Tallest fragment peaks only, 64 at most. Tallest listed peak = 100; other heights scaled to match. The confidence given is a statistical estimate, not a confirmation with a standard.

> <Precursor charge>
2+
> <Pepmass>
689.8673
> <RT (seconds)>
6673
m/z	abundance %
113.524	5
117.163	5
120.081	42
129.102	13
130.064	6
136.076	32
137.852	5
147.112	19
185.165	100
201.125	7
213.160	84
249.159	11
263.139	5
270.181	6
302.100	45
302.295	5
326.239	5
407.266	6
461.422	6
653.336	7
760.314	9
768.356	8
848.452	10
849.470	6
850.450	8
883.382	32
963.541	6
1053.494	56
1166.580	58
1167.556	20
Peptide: LVLGIDDMDIFK
Estimated confidence: 99%
Modified residues: none
Chemical formula: C63H103N13O19S
Precursor mass error: -1.0 ppm
Share of listed intensity explained: 69%
Backbone bonds with an ion: 7 of 11
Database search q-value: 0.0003
Measured neutral mass: 1377.720 Da
Residues whose order the peaks leave open: L1-V2, G4-I5, M8-D9, I10-F11
Peak assignments: 147.112 is y1 | 407.266 is y3 | 653.336 is y5 | 768.356 is y6 | 883.382 is y7 | 1053.494 is y9 | 1166.580 is y10 | 213.160 is b2 | 326.239 is b3 | 129.102 is y1-H2O | 185.165 is a2 | 270.181 is internal VLG | 120.081 is imm(F)

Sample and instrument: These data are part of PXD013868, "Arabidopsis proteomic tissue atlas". Material from Arabidopsis thaliana was analysed. Sample details: strain: Columbia-0; genotype: wild type. The digest was prepared with trypsin. Data were collected with HCD fragmentation on Q Exactive HF.